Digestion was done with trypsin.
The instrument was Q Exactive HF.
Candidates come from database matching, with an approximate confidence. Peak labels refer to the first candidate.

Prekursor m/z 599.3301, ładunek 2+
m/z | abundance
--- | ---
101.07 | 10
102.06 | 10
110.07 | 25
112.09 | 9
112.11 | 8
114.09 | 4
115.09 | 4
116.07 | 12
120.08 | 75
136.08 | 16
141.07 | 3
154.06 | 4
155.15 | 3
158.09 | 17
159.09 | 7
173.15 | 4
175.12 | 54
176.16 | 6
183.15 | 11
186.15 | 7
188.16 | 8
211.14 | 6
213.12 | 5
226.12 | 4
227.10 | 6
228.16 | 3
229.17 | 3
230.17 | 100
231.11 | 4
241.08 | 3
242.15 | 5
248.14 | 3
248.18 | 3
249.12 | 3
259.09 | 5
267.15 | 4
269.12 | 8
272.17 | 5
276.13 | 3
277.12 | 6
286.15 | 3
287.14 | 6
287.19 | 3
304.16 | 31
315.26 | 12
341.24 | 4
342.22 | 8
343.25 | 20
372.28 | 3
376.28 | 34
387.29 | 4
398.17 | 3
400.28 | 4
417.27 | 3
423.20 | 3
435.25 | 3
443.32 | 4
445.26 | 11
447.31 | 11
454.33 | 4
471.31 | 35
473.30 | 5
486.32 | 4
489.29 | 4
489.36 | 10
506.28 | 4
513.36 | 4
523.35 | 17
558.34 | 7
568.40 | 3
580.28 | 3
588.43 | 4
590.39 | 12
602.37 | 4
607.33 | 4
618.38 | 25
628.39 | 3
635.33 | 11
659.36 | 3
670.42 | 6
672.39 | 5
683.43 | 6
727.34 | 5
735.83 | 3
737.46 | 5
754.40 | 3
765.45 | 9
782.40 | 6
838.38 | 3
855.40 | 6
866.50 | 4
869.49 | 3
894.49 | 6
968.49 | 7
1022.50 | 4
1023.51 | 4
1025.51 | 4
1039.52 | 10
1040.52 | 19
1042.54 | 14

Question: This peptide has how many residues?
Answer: Its length is 7 residues.

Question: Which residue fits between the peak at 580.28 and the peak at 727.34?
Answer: The spacing of 147.06 matches phenylalanine (F), whose residue mass is 147.07.

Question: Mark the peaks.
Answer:
101.07 imm(Q)
102.06 imm(E)
112.09 imm(R-NH3)
120.08 imm(F)
158.09 y1-NH3
175.12 y1
230.17 cleaved tag
286.15 y2-H2O
287.14 y2-NH3
304.16 y2
315.26 a1
343.25 b1
423.20 QFF internal
443.32 a2
471.31 b2
580.28 y4
590.39 a3
618.38 b3
727.34 y5
737.46 a4
765.45 b4
838.38 y6-NH3
855.40 y6
866.50 a5
894.49 b5

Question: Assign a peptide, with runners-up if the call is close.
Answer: (tmt)-LQFFEER (99%)
Likely interfering peptide: (tmt)-SGALNSNDAFVLK(tmt) (3+), giving y1 376.28, b3 445.26, y2 489.36, b4 558.34, y3 588.43, b5 672.39